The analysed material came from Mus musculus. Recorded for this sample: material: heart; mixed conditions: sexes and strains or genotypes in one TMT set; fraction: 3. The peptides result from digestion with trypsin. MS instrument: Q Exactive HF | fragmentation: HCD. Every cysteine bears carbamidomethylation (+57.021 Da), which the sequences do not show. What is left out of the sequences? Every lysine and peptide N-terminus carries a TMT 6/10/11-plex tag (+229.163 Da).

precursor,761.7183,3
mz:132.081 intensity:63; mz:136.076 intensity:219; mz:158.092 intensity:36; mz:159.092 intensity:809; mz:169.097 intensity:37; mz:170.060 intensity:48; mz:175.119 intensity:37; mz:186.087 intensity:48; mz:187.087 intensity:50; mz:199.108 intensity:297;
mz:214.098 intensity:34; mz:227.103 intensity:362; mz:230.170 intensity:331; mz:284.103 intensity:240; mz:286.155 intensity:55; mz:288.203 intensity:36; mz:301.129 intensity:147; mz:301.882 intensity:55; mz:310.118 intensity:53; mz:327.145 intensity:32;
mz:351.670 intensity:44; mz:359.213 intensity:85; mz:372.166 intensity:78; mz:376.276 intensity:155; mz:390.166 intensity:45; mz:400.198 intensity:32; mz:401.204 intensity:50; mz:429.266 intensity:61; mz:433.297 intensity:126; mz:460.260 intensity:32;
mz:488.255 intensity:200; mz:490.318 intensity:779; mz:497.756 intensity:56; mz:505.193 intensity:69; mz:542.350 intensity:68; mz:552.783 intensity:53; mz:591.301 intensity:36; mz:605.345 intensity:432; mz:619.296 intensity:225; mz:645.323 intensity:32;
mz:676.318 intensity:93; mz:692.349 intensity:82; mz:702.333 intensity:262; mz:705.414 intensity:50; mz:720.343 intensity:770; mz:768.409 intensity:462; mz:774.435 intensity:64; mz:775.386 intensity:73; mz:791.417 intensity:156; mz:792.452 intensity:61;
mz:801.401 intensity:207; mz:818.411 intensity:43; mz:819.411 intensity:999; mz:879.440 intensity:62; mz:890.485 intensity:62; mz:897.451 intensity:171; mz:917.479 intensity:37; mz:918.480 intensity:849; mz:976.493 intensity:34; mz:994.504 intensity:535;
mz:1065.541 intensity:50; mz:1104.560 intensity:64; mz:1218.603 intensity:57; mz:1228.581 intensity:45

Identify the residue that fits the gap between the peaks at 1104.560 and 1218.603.
A difference of 114.043 is observed; it matches asparagine (N), residue mass 114.043.

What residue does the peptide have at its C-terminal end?
Lysine, i.e. K.

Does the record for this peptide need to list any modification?
No reportable modification.

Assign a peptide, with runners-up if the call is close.
EEMTVVWNAPEYDGGK (almost certain)

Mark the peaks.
{"136.076": "immonium Y", "158.092": "internal-NA-CO", "159.092": "immonium W", "169.097": "internal-AP", "186.087": "internal-NA", "199.108": "internal-PE-CO", "227.103": "internal-PE", "230.170": "cleaved tag", "286.155": "internal-VW", "301.129": "internal-WN", "359.213": "b1+", "372.166": "internal-WNA", "376.276": "y1+", "390.166": "internal-PEY", "400.198": "internal-VWN", "433.297": "y2+", "460.260": "a2+", "488.255": "b2+", "490.318": "y3+", "497.756": "y7++", "505.193": "internal-PEYD", "591.301": "a3+", "605.345": "y4+", "619.296": "b3+", "692.349": "a4+", "702.333": "b4-H2O+", "720.343": "b4+", "768.409": "y5+", "791.417": "a5+", "801.401": "b5-H2O+", "819.411": "b5+", "879.440": "y6-H2O+", "890.485": "a6+", "897.451": "y6+", "918.480": "b6+", "976.493": "y7-H2O+", "994.504": "y7+", "1065.541": "y8+", "1104.560": "b7+", "1218.603": "b8+"}

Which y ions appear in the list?
y1, y2, y3, y4, y5, y6, y7 and y8.